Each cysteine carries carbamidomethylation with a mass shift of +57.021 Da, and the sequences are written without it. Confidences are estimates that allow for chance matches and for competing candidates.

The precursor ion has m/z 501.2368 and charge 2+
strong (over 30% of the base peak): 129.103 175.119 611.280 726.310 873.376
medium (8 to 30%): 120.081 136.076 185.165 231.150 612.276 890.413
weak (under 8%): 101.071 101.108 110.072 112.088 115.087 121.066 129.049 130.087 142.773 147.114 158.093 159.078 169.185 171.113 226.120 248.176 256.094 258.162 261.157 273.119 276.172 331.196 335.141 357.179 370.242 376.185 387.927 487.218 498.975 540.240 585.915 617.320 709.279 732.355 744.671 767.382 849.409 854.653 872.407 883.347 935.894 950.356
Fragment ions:
mz,ion
101.108,a1
112.088,imm(R-17)
120.081,imm(F)
136.076,imm(Y)
158.093,y1-17
159.078,int(AS)
175.119,y1
248.176,a2
258.162,b2-18
273.119,y2-17
276.172,b2
540.240,y4
611.280,y5
709.279,y6-17
726.310,y6
873.376,y7
Shortlist:
1. KFDASYDR | 0.99
Monoisotopic mass: 1000.4614 Da
Precursor error: -2.4 ppm
Backbone bonds with an ion: 5 of 7
Protein: FK506-binding protein 1A (fkr-2, P20080)
Precursor neutral mass: 1000.459 Da

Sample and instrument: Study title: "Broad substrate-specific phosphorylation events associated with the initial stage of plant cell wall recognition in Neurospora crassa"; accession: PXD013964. The sample was sourced from Neurospora crassa. Recorded for this sample: strain: FGSC 2489; genotype: wild type; medium: Vogel's salts, pre-grown on 2% sucrose; treatment: D-xylose; dose: 2 mM; time: 2 minute. Peptides were produced with trypsin as the protease. Acquired on Q Exactive.